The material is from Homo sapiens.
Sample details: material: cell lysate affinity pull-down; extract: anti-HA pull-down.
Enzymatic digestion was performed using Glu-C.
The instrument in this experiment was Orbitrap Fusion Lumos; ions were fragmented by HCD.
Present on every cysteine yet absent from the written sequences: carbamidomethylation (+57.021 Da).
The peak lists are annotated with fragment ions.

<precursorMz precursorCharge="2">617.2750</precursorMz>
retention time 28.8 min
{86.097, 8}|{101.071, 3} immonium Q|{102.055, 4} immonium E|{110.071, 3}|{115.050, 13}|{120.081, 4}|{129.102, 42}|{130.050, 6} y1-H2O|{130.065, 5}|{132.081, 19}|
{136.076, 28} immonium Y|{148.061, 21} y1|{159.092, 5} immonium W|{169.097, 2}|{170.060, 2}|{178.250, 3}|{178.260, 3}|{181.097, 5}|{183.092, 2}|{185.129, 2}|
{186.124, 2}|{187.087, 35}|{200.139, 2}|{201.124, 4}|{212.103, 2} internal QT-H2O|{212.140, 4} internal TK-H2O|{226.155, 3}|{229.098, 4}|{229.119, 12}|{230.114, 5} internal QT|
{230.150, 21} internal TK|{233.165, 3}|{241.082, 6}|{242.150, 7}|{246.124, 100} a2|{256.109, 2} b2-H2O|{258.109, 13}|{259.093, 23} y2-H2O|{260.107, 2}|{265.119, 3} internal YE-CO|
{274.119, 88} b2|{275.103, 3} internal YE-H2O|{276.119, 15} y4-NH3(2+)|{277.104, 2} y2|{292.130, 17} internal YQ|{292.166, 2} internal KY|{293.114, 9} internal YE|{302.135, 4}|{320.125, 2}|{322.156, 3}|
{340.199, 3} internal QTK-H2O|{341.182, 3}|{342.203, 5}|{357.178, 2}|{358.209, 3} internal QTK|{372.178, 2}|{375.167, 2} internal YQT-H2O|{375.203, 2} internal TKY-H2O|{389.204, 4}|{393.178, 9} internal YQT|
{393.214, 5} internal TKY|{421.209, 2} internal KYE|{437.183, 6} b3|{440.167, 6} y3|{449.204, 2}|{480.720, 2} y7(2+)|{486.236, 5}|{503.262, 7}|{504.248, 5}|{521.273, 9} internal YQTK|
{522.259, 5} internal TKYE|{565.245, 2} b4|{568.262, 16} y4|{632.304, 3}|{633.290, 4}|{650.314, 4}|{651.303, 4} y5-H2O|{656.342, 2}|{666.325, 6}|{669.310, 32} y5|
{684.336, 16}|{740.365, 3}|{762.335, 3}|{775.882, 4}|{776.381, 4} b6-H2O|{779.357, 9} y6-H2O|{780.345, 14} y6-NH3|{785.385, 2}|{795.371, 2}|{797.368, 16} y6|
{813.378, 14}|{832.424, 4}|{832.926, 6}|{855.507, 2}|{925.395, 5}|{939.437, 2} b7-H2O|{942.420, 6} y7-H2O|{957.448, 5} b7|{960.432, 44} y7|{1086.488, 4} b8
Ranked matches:
1. SWYQTKYEE - 99%
PTMs: none | Chemical formula: C57H76N12O19 | Share of listed intensity explained: 63% | Cleavages seen: 7 of 8 | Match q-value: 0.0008 | Observed mass: 1232.535 Da